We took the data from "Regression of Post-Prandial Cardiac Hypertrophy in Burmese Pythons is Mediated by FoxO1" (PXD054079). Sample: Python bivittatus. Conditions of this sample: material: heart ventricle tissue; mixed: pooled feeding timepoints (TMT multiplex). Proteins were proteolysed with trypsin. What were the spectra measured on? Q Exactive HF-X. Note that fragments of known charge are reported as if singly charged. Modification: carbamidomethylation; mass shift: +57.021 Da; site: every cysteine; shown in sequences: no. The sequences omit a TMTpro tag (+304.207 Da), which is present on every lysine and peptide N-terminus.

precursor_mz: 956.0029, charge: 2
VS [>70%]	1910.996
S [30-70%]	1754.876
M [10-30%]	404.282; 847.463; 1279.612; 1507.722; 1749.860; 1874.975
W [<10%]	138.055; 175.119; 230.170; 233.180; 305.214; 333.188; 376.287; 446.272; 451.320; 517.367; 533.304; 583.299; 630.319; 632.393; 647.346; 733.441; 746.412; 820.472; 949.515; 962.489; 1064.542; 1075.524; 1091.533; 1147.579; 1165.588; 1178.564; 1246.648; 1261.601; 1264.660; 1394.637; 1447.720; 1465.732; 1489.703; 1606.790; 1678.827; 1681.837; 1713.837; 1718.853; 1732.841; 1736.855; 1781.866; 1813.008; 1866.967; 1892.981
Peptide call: VLDTSEDTVNSLASR
Chance of being right: 0.99
Modifications: only the fixed ones; Molecular formula: C73[13C]7H136N20[15N]2O31; Monoisotopic mass: 1909.9917 Da; Backbone bonds with an ion: 13 of 14; Protein: FH1/FH2 domain-containing protein 3 isoform X1 (FHOD3, A0A9F5ITR7); Taxon: Python bivittatus; Order not shown by the fragments: A13-S14
Annotated peaks: y1 at 175.119, tag ion at 305.214, y3 at 333.188, a1 at 376.287, b1 at 404.282, y4 at 446.272, b2 at 517.367, y5 at 533.304, y6-NH3 at 630.319, b3 at 632.393, y6 at 647.346, b4 at 733.441, y7 at 746.412, b5 at 820.472, y8 at 847.463, b6 at 949.515, y9 at 962.489, b7 at 1064.542, y10 at 1091.533, b8-H2O at 1147.579, b8 at 1165.588, y11 at 1178.564, b9-H2O at 1246.648, y12-H2O at 1261.601, b9 at 1264.660, y12 at 1279.612, y13 at 1394.637, b11-H2O at 1447.720, b11 at 1465.732, y14-H2O at 1489.703, y14 at 1507.722, precursor at 1910.996